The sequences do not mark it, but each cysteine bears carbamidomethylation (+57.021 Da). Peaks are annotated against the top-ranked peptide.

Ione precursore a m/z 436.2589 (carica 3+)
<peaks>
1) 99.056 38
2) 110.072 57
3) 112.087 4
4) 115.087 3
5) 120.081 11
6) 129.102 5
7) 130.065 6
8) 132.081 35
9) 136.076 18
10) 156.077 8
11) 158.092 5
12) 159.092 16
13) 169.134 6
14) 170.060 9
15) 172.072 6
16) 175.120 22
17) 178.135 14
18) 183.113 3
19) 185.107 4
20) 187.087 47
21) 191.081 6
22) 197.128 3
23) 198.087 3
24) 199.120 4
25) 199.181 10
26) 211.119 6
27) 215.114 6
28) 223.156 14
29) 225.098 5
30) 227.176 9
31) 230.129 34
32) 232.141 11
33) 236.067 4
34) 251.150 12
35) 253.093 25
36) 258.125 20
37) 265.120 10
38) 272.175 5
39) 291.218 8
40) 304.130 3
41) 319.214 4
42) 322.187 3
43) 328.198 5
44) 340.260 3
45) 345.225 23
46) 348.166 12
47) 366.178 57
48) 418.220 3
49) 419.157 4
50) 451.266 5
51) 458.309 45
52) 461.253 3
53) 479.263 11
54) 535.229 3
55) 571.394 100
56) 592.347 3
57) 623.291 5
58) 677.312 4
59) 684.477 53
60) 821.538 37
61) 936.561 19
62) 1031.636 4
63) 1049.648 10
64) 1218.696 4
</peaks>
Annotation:
y1 175.120
y2 232.141
y3 345.225
y4 458.309
y5 571.394
y6 684.477
y7 821.538
y8 936.561
y9 1049.648
b2 258.125
b5 623.291
y1-NH3 158.092
y2-NH3 215.114
y3-NH3 328.198
y9-H2O 1031.636
y10-NH3 1218.696
a2 230.129
II-CO internal 199.181
HI-CO internal 223.156
DH-CO internal 225.098
II internal 227.176
HI internal 251.150
DH internal 253.093
III internal 340.260
LDH internal 366.178
LDHI internal 479.263
imm. H 110.072
imm. R-NH3 112.087
imm. W 159.092
Top hit: AWLDHIIIIGR, high
Elemental formula: C62H99N17O14
Intensity explained: 67%
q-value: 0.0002
Protein match: FMN dependent NADH:quinone oxidoreductase (azoR1, A0ABY3Z2Q8)
Protein positions: 108-118
Protein's organism: Streptomyces rimosus
Precursor neutral mass: 1305.755 Da
Residues the ladder does not order: A1-W2

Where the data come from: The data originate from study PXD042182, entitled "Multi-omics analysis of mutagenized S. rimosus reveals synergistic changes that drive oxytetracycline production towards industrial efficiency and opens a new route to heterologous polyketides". In terms of species, the sample is from Streptomyces rimosus subsp. rimosus. Multi-omics comparison of wild-type Streptomyces rimosus with a classical-mutagenesis oxytetracycline hyperproducer, and a derivative in which the oxytetracycline cluster was deleted, grown in mannitol minimal medium. Label-free proteomes were taken during the oxytetracycline production phase (24 h) in biological triplicates. The runs here are MaxQuant peak-list partitions that each contain spectra from all samples. The sample: material: cells. Protease for the digest: trypsin. Mass spectrometer: Q Exactive HF. Multiply charged fragments may be listed at their singly charged m/z, since the data were charge-deconvoluted.